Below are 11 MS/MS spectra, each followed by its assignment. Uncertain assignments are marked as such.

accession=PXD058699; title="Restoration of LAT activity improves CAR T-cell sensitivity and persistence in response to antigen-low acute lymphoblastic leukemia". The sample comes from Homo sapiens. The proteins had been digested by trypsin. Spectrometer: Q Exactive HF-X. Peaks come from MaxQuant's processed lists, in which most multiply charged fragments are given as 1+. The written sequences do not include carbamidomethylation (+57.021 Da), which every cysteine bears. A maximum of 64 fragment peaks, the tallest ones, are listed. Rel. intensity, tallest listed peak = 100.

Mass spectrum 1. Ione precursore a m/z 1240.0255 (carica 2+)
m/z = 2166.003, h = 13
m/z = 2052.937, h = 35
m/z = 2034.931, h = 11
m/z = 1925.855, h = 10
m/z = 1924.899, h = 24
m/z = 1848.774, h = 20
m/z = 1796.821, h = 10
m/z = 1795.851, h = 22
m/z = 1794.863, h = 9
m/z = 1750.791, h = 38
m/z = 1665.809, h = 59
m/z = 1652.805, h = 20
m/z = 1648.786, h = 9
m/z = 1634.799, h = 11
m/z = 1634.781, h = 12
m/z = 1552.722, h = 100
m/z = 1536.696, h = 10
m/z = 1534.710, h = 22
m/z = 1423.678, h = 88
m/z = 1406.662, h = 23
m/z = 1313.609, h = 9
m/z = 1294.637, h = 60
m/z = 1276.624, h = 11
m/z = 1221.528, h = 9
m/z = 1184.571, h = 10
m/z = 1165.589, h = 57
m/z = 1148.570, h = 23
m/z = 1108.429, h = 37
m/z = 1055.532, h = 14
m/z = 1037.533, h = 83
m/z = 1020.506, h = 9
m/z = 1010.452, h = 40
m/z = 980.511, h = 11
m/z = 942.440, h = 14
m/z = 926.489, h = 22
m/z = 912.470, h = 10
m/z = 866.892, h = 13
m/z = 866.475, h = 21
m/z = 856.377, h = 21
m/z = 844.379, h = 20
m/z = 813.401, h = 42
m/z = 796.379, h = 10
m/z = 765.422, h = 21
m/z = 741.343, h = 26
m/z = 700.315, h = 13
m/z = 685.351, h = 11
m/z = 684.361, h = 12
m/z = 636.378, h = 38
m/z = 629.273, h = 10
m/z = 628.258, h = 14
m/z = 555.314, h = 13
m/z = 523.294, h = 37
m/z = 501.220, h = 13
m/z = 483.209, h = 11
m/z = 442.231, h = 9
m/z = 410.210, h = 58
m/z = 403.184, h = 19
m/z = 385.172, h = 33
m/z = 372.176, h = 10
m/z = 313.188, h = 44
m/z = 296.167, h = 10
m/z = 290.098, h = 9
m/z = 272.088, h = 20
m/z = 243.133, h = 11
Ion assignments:
844.379	y7
1108.429	y9 +PS[Phospho]
1221.528	y10 +L
1848.774	y16
290.098	b3 +DSS
403.184	b4 +I
1010.452	y9-H3PO4
1750.791	y16-H3PO4
272.088	b3-H2O
385.172	b4-H2O
1634.781	b16-H3PO4
Rank 1: DSSIIDPGTEQDLPS[Phospho]PENSS[Phospho]VK[Label:2H(4)], probability 50%; DSSIIDPGTEQDLPS[Phospho]PENS[Phospho]SVK[Label:2H(4)], probability 40%
Same sequence; the site is what is uncertain.
Protein's organism: Homo sapiens

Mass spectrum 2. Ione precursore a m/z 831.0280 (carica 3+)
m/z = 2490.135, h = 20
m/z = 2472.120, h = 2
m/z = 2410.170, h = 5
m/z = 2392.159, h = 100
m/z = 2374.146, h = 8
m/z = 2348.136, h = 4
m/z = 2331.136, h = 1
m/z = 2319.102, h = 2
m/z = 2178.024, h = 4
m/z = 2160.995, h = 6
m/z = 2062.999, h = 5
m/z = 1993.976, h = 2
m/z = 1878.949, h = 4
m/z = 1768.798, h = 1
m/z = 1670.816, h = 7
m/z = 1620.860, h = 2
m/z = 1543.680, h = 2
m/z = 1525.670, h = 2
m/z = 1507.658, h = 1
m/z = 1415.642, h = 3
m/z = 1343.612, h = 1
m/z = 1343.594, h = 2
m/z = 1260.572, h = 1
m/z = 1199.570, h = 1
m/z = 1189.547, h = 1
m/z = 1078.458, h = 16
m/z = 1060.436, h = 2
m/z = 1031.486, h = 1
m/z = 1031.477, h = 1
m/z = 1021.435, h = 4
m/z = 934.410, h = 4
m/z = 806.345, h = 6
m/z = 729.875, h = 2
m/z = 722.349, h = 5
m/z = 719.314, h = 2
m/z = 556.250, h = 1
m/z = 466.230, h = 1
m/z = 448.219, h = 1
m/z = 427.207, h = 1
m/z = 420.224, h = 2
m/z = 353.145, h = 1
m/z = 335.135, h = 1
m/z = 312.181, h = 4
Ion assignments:
1189.547	y11
1415.642	y13 +PE
1543.680	y14 +Q
466.230	b4
1525.670	y14-H2O
448.219	b4-H2O
1078.458	b20-H3PO4 2+
Rank 1: SR[Label:13C(6)]SESDLS[Phospho]QPESDEEGYALSGR[Label:13C(6)], probability 30%; SR[Label:13C(6)]SES[Phospho]DLSQPESDEEGYALSGR[Label:13C(6)], probability 15%; S[Phospho]R[Label:13C(6)]SESDLSQPESDEEGYALSGR[Label:13C(6)], probability 10%; something unlisted, probability 45%
Same sequence; the site is what is uncertain.

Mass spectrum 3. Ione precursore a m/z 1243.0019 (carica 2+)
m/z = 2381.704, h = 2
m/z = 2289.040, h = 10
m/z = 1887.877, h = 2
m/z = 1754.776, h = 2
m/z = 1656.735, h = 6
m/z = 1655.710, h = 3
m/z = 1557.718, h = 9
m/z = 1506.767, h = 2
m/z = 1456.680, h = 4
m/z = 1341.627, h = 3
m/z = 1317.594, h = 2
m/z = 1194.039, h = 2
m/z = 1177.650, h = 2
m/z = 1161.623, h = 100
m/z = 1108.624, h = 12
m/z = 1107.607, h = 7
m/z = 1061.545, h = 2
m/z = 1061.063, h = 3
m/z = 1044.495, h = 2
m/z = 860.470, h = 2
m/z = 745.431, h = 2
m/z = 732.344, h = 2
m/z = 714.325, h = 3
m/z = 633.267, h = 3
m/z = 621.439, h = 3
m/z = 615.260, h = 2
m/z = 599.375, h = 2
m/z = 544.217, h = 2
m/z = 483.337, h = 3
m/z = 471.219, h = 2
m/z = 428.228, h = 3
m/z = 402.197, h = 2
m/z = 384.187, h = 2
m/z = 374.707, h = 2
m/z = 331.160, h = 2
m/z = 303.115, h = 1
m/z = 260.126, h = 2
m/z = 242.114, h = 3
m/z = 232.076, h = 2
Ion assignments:
483.337	y4
745.431	y6 +FD
860.470	y7 +D
260.126	b3 +TSA
331.160	b4 +A
402.197	b5 +A
633.267	b7 +CA
732.344	b8 +V
1044.495	y9-H3PO4
1655.710	y14-H3PO4
1754.776	y15-H3PO4
242.114	b3-H2O
384.187	b5-H2O
544.217	b6-H2O
615.260	b7-H2O
714.325	b8-H2O
Rank 1: TSAAACAVT[Phospho]DLSDDS[Phospho]DFDEK[Label:2H(4)]AK[Label:2H(4)], probability 45%; TSAAACAVTDLS[Phospho]DDS[Phospho]DFDEK[Label:2H(4)]AK[Label:2H(4)], probability 30%; TSAAACAVT[Phospho]DLS[Phospho]DDSDFDEK[Label:2H(4)]AK[Label:2H(4)], probability 10%
Same sequence; the site is what is uncertain.
Protein's organism: Homo sapiens

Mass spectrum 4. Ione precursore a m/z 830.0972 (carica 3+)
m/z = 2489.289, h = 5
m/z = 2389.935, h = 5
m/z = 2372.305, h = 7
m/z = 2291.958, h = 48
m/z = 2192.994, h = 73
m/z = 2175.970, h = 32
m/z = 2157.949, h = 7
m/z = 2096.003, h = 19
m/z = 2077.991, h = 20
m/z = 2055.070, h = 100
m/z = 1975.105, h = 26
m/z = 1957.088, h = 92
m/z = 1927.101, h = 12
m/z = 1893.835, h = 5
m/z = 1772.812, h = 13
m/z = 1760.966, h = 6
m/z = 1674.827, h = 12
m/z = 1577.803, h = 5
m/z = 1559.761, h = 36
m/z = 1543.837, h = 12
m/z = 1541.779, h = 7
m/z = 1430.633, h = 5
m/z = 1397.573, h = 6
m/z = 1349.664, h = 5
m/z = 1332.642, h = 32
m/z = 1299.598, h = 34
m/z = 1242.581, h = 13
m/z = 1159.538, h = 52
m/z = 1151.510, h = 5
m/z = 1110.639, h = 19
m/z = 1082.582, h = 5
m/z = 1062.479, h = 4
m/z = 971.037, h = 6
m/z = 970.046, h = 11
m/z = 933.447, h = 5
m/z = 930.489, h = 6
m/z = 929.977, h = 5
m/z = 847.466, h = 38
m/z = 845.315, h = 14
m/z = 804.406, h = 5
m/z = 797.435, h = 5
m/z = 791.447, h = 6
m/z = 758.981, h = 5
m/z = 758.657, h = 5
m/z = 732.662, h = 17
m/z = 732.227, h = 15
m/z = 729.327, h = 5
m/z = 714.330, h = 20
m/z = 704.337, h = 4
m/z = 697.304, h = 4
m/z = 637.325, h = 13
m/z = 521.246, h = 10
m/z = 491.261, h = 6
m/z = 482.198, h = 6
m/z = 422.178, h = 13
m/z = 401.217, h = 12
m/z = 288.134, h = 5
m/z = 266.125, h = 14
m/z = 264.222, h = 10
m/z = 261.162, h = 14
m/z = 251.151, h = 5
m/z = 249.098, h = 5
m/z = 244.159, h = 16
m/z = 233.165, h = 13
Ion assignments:
637.325	y5
847.466	y7 +PI
929.977	y16 2+
2055.070	y18 +PV
261.162	y2-NH3
930.489	y8-H3PO4
1760.966	y16-H3PO4
1957.088	y18-H3PO4
1543.837	b15-H3PO4
797.435	parent-H3PO4 3+
Rank 1: GDEK[Label:2H(4)]PVASVR[Label:13C(6)]PVQST[Phospho]PIPMMPR[Label:13C(6)], probability 45%; GDEK[Label:2H(4)]PVASVR[Label:13C(6)]PVQS[Phospho]TPIPMMPR[Label:13C(6)], probability 15%; something unlisted, probability 40%
Same sequence; the site is what is uncertain.

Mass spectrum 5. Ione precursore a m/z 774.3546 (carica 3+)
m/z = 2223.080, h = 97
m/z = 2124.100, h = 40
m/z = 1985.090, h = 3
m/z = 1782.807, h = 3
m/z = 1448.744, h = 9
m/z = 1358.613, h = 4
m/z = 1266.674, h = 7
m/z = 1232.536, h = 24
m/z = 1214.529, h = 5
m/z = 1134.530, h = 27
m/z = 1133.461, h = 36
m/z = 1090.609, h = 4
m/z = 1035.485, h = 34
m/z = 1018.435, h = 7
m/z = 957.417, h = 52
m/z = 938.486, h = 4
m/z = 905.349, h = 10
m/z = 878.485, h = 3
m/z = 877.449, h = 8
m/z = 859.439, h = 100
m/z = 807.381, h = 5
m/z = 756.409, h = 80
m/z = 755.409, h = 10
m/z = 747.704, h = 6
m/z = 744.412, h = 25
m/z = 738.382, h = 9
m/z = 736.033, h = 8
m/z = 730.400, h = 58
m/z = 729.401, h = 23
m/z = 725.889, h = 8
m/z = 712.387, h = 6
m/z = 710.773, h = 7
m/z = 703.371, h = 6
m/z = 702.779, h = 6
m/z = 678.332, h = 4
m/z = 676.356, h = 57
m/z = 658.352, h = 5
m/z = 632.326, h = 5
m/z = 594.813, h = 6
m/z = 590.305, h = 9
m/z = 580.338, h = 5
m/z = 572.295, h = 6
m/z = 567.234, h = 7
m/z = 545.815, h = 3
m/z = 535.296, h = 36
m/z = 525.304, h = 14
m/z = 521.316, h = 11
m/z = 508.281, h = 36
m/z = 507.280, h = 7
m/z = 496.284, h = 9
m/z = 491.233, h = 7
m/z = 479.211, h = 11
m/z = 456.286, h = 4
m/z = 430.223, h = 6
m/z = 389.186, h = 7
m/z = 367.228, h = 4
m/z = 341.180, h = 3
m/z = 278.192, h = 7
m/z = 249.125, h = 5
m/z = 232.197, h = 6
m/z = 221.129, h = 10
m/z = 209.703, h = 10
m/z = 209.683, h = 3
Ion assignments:
535.296	y4
957.417	y8
479.211	y8 2+
594.813	y10 2+ +VK[Label:2H(4)]
905.349	b8
1018.435	b9 +L
1133.461	b10 +D
567.234	b10 2+
1232.536	b11 +V
859.439	y8-H3PO4
430.223	y8-H3PO4 2+
496.284	y9-H3PO4 2+
545.815	y10-H3PO4 2+
678.332	b7-H3PO4
1035.485	b10-H3PO4
1214.529	b11-H2O
1266.674	b12-H3PO4
725.889	b14-H3PO4 2+
Rank 1: S[Phospho]R[Label:13C(6)]SGSSQELDVK[Label:2H(4)]PSAS[Phospho]PQER[Label:13C(6)], probability 35%; SR[Label:13C(6)]SGS[Phospho]SQELDVK[Label:2H(4)]PSAS[Phospho]PQER[Label:13C(6)], probability 20%; SR[Label:13C(6)]S[Phospho]GSSQELDVK[Label:2H(4)]PSAS[Phospho]PQER[Label:13C(6)], probability 15%; SR[Label:13C(6)]SGSS[Phospho]QELDVK[Label:2H(4)]PSAS[Phospho]PQER[Label:13C(6)], probability 15%; something unlisted, probability 15%
Same sequence; the site is what is uncertain.
Protein's organism: Homo sapiens

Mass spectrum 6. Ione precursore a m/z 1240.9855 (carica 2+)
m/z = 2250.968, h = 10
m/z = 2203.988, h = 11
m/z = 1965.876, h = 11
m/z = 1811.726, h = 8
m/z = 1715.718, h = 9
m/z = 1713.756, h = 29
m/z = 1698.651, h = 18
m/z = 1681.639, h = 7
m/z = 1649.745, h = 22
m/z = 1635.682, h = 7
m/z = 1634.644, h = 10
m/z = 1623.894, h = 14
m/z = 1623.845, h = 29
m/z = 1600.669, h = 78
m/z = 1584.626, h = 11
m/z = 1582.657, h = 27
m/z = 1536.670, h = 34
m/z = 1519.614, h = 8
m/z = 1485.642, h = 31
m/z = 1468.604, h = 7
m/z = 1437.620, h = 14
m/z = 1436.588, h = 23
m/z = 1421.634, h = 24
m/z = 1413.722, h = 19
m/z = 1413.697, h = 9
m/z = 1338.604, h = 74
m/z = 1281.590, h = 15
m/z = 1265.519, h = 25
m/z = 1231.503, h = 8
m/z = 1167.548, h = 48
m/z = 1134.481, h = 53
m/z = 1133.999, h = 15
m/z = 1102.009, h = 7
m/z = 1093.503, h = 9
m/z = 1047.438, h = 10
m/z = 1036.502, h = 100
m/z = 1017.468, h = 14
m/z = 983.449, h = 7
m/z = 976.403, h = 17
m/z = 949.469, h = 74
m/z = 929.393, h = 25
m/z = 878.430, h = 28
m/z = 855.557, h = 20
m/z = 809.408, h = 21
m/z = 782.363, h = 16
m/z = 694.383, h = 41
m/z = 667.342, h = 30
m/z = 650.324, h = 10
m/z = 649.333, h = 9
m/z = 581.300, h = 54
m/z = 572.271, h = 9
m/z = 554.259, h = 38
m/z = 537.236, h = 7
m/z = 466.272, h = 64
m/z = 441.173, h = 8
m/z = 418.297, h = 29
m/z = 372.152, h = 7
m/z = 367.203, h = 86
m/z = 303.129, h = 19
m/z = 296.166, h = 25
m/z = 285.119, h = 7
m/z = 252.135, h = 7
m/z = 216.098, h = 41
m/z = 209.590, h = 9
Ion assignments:
296.166	y2 +DR[Label:13C(6)]
367.203	y3 +A
466.272	y4 +V
581.300	y5 +D
694.383	y6 +L
809.408	y7 +D
976.403	y8 +S[Phospho]
1047.438	y9 +A
1134.481	y10 +S
1265.519	y11 +M
1436.588	y13 +GN
1698.651	y15 +DM[Oxidation]
1811.726	y16 +L
216.098	b2 +SQ
303.129	b3 +S
878.430	y8-H3PO4
949.469	y9-H3PO4
1036.502	y10-H3PO4
1167.548	y11-H3PO4
1281.590	y12-H3PO4
1338.604	y13-H3PO4
1485.642	y14-H3PO4
1519.614	y14-CH4SO
1600.669	y15-H3PO4
1634.644	y15-CH4SO
1713.756	y16-H3PO4
285.119	b3-H2O
372.152	b4-H3PO4
572.271	b6-H3PO4
Rank 1: SQSS[Phospho]SLLDM[Oxidation]GNMSAS[Phospho]DLDVADR[Label:13C(6)], probability 55%; SQSSS[Phospho]LLDM[Oxidation]GNMSAS[Phospho]DLDVADR[Label:13C(6)], probability 40%
Same sequence; the site is what is uncertain.
Protein's organism: Homo sapiens

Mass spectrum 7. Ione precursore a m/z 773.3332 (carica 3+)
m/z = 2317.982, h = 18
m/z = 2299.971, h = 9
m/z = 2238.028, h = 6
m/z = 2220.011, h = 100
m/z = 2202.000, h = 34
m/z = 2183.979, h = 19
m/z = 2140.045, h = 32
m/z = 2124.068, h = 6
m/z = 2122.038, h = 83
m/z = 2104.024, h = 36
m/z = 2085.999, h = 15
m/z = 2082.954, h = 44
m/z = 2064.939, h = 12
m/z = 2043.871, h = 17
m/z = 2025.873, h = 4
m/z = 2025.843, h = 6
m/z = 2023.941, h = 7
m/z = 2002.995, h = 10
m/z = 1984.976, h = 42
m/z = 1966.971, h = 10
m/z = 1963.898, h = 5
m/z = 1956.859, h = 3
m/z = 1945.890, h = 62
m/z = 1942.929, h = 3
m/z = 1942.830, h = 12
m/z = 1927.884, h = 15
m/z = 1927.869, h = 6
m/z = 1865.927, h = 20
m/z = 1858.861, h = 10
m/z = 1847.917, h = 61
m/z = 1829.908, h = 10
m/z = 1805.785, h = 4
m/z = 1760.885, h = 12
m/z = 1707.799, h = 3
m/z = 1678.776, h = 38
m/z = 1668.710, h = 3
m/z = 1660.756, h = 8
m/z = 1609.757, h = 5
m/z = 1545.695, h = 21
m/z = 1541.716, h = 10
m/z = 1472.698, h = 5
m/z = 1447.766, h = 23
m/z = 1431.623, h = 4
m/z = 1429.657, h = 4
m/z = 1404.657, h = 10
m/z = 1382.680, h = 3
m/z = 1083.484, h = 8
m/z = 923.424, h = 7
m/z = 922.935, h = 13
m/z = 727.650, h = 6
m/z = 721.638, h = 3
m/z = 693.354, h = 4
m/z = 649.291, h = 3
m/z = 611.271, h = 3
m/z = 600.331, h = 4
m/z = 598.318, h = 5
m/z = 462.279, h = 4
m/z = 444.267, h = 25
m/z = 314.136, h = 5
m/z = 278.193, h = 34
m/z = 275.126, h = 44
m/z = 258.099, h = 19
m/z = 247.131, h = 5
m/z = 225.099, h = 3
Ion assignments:
278.193	y2 +PR[Label:13C(6)]
2043.871	y18
727.650	y19 3+ +H
275.126	b2 +HH
225.099	b4 2+ +SS
1472.698	b14
1609.757	b15 +H
444.267	y4-H3PO4
611.271	y5-H3PO4
1382.680	y12-H3PO4
1858.861	y17-H3PO4
1945.890	y18-H3PO4
2025.873	y18-H2O
2082.954	y19-H3PO4
1678.776	b16-H3PO4
1942.830	b18-H3PO4
247.131	a2
2317.982	parent
Rank 1: HHSSSSQSGSSIQR[Label:13C(6)]HS[Phospho]PS[Phospho]PR[Label:13C(6)], probability 60%; HHSSS[Phospho]SQSGSSIQR[Label:13C(6)]HSPS[Phospho]PR[Label:13C(6)], probability 5%; HHSSSS[Phospho]QSGSSIQR[Label:13C(6)]HSPS[Phospho]PR[Label:13C(6)], probability 5%; something unlisted, probability 30%
Same sequence; the site is what is uncertain.

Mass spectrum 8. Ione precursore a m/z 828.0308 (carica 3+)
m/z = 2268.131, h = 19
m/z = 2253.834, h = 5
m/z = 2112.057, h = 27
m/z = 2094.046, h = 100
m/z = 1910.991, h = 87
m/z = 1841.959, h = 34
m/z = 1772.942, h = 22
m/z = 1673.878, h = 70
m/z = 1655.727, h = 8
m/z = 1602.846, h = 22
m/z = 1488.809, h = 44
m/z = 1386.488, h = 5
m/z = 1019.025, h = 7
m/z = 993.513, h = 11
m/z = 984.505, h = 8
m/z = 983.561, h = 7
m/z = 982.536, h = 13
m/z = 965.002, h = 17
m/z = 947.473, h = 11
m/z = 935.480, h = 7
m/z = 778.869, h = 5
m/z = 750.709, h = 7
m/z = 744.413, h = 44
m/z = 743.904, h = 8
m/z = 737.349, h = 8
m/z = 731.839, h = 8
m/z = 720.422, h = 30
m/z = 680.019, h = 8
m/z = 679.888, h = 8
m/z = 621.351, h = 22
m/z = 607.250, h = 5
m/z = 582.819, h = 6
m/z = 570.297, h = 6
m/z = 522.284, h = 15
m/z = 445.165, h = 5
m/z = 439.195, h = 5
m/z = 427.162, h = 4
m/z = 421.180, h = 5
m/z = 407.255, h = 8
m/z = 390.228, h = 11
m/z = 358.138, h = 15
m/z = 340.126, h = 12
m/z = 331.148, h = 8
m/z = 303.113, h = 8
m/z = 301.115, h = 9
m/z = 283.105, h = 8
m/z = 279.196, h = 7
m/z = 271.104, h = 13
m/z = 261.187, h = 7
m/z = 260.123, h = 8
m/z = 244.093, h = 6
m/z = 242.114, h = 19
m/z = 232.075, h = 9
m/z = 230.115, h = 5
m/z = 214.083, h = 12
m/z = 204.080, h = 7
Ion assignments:
279.196	y2 +QK[Label:2H(4)]
407.255	y3 +Q
522.284	y4 +D
621.351	y5 +V
720.422	y6 +V
679.888	y11 2+
744.413	y12 2+ +E
1602.846	y13 +D
1673.878	y14 +A
1772.942	y15 +V
261.187	y2-H2O
390.228	y3-NH3
1841.959	y16-H3PO4
965.002	y17-H3PO4 2+
993.513	y18-H3PO4 2+
214.083	b3-H3PO4
301.115	b4-H3PO4
358.138	b5-H3PO4
445.165	b6-H3PO4
244.093	int DQ
Rank 1: SS[Phospho]GSGSS[Phospho]VADER[Label:13C(6)]VDYVVVDQQK[Label:2H(4)], probability 25%; S[Phospho]SGSGSS[Phospho]VADER[Label:13C(6)]VDYVVVDQQK[Label:2H(4)], probability 25%; SS[Phospho]GSGS[Phospho]SVADER[Label:13C(6)]VDYVVVDQQK[Label:2H(4)], probability 15%; SSGS[Phospho]GSS[Phospho]VADER[Label:13C(6)]VDYVVVDQQK[Label:2H(4)], probability 10%; something unlisted, probability 25%
Same sequence; the site is what is uncertain.

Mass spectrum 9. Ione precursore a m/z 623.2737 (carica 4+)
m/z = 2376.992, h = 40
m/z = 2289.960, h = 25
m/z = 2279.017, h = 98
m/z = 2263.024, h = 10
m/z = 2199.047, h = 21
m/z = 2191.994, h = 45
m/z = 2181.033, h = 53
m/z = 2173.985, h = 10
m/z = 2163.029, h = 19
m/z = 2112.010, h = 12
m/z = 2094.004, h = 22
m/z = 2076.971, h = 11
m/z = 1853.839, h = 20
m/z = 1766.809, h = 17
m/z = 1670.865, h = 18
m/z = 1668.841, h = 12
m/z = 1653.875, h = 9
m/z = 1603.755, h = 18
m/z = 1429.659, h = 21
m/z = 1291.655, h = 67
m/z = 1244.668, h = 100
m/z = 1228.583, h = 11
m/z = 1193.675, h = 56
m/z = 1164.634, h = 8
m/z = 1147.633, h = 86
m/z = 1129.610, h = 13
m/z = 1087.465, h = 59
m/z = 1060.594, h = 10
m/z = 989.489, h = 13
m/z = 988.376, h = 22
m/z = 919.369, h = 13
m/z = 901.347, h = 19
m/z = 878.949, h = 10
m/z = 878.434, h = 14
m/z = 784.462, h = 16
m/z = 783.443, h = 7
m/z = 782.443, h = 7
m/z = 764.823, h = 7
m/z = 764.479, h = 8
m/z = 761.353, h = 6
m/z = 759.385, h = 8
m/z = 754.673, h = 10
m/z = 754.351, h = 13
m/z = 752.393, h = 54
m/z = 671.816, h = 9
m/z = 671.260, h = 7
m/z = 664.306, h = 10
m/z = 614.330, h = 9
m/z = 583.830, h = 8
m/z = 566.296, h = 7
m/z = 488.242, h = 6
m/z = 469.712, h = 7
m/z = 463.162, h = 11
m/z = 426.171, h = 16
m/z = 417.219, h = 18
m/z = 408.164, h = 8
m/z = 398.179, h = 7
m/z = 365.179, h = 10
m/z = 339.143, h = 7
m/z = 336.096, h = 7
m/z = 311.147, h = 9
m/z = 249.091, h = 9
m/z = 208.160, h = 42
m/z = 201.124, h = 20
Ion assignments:
208.160	y2 +GK[Label:2H(4)]
752.393	y7
1291.655	y11
2289.960	y21
2376.992	y22 +S
201.124	b2 +LS
1193.675	y11-H3PO4
1603.755	y15-H3PO4
1766.809	y16-H3PO4
1853.839	y17-H3PO4
2191.994	y21-H3PO4
2279.017	y22-H3PO4
339.143	int GGSH
Rank 1: LSGGSHSYGGES[Phospho]PR[Label:13C(6)]LS[Phospho]PCSSIGK[Label:2H(4)], probability 60%; LSGGSHS[Phospho]YGGESPR[Label:13C(6)]LS[Phospho]PCSSIGK[Label:2H(4)], probability 10%; LSGGS[Phospho]HSYGGESPR[Label:13C(6)]LS[Phospho]PCSSIGK[Label:2H(4)], probability 5%; something unlisted, probability 25%
Same sequence; the site is what is uncertain.

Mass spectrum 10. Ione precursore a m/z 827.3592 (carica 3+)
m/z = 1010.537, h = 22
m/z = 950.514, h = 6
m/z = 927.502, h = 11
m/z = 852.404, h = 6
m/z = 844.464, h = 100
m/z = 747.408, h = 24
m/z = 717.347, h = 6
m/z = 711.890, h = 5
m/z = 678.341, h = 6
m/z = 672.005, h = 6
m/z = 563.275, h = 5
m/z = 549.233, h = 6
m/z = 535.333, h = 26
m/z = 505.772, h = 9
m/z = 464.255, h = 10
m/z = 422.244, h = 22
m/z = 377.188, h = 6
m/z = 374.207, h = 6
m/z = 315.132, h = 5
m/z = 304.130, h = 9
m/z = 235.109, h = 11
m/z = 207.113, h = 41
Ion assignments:
422.244	y4
535.333	y5 +I
747.408	y7 +PD
374.207	y7 2+
844.464	y8 +P
235.109	b2 +SF
927.502	y9-H3PO4
464.255	y9-H3PO4 2+
304.130	b3-H3PO4
549.233	b6-H3PO4
207.113	a2
Rank 1: SFS[Phospho]TGSDLGHWVTT[Phospho]PPDIPGSR[Label:13C(6)], probability 35%; SFSTGS[Phospho]DLGHWVTT[Phospho]PPDIPGSR[Label:13C(6)], probability 20%; S[Phospho]FSTGSDLGHWVTT[Phospho]PPDIPGSR[Label:13C(6)], probability 10%; SFST[Phospho]GSDLGHWVTT[Phospho]PPDIPGSR[Label:13C(6)], probability 10%; something unlisted, probability 25%
Same sequence; the site is what is uncertain.

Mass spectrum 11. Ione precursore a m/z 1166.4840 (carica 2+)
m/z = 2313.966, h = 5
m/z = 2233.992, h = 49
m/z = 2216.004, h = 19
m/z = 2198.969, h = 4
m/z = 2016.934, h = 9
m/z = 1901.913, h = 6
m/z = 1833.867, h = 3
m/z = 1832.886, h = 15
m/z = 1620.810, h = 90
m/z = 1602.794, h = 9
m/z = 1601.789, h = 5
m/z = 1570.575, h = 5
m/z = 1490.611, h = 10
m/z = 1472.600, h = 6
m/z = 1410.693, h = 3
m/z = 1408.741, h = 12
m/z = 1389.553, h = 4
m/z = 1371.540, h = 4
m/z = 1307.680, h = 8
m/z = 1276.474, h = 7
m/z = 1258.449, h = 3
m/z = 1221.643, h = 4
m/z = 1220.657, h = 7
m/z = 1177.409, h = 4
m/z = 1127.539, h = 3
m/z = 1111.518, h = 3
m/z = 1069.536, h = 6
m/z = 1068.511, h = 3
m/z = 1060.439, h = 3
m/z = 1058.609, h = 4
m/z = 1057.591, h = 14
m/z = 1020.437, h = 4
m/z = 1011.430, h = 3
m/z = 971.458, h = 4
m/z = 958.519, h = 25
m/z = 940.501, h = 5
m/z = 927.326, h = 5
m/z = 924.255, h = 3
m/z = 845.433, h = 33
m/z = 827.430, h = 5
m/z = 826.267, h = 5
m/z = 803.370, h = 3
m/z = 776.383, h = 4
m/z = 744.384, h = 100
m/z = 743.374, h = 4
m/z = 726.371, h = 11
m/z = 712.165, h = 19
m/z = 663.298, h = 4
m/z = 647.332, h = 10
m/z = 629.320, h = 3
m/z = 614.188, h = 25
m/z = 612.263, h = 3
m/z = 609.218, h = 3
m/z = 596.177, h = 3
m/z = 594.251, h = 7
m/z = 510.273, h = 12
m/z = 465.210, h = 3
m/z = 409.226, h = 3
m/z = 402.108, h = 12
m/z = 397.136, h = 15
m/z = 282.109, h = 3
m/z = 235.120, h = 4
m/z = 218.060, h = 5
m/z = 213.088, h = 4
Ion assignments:
409.226	y3 +EEK[Label:2H(4)]
510.273	y4 +T
647.332	y5 +H
744.384	y6 +P
845.433	y7 +T
958.519	y8 +L
1057.591	y9 +V
1220.657	y10 +Y
1307.680	y11 +S
1408.741	y12 +T
1620.810	y14 +PD
1832.886	y16 +PD
218.060	b2 +GC
712.165	b6
924.255	b8 +PD
629.320	y5-H2O
726.371	y6-H2O
827.430	y7-H2O
940.501	y8-H2O
1602.794	y14-H2O
1901.913	y17-H3PO4
2016.934	y18-H3PO4
402.108	b4-H3PO4
614.188	b6-H3PO4
826.267	b8-H3PO4
927.326	b9-H3PO4
1177.409	b11-H3PO4
1276.474	b12-H3PO4
1389.553	b13-H3PO4
1490.611	b14-H3PO4
1570.575	b14-H2O
213.088	int PD
235.120	int PH
465.210	int PHTE
594.251	int PHTEE
663.298	int PDTSYV
Rank 1: GCDS[Phospho]PDPDTSYVLTPHTEEK[Label:2H(4)], probability 99%
Share of listed intensity explained: 74%
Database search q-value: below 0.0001
Protein's organism: Homo sapiens